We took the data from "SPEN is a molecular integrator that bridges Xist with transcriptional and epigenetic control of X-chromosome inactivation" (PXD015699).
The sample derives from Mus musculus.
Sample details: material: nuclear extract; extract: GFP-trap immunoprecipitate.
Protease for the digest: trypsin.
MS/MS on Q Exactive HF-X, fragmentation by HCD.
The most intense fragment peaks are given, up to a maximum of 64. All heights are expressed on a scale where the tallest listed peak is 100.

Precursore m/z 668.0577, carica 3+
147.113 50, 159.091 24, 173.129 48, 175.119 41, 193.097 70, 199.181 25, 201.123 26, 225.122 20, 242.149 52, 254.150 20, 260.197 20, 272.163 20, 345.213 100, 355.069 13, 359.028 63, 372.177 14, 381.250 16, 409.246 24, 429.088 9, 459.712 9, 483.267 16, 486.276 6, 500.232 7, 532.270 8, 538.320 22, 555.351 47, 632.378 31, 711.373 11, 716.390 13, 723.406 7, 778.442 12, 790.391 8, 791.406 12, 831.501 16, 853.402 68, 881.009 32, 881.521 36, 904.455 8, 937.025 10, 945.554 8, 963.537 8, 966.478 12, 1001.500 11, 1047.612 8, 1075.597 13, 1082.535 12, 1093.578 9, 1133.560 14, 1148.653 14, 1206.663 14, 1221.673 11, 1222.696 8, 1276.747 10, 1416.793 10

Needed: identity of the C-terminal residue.
It is lysine (K).

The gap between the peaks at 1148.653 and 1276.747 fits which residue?
The interval measures 128.094 and matches lysine (K), residue mass 128.095.

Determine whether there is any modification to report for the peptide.
No, there is none to report.

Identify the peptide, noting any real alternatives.
1) LQEEIIKTLEHLPIPTK - confident, 99%

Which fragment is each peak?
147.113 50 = y1, 159.091 24 = none, 173.129 48 = none, 175.119 41 = none, 193.097 70 = none, 199.181 25 = none, 201.123 26 = none, 225.122 20 = b2-17, 242.149 52 = b2, 254.150 20 = none, 260.197 20 = none, 272.163 20 = none, 345.213 100 = y3, 355.069 13 = none, 359.028 63 = none, 372.177 14 = internal EEI, 381.250 16 = none, 409.246 24 = internal PIPT, 429.088 9 = none, 459.712 9 = none, 483.267 16 = none, 486.276 6 = none, 500.232 7 = b4, 532.270 8 = none, 538.320 22 = y5-17, 555.351 47 = y5, 632.378 31 = none, 711.373 11 = none, 716.390 13 = none, 723.406 7 = none, 778.442 12 = none, 790.391 8 = none, 791.406 12 = none, 831.501 16 = none, 853.402 68 = none, 881.009 32 = y15^2+, 881.521 36 = none, 904.455 8 = none, 937.025 10 = none, 945.554 8 = none, 963.537 8 = none, 966.478 12 = none, 1001.500 11 = none, 1047.612 8 = y9, 1075.597 13 = none, 1082.535 12 = none, 1093.578 9 = none, 1133.560 14 = none, 1148.653 14 = y10, 1206.663 14 = none, 1221.673 11 = none, 1222.696 8 = none, 1276.747 10 = y11, 1416.793 10 = none

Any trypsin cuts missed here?
Missed sites: 1, after K7.

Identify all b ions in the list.
b2 and b4.

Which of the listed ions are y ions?
y1, y3, y5, y9, y10, y11 and y15.

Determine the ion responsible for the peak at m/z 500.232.
Assignment for m/z 500.232: b4, i.e. the first 4 residues (LQEE), charge 1+.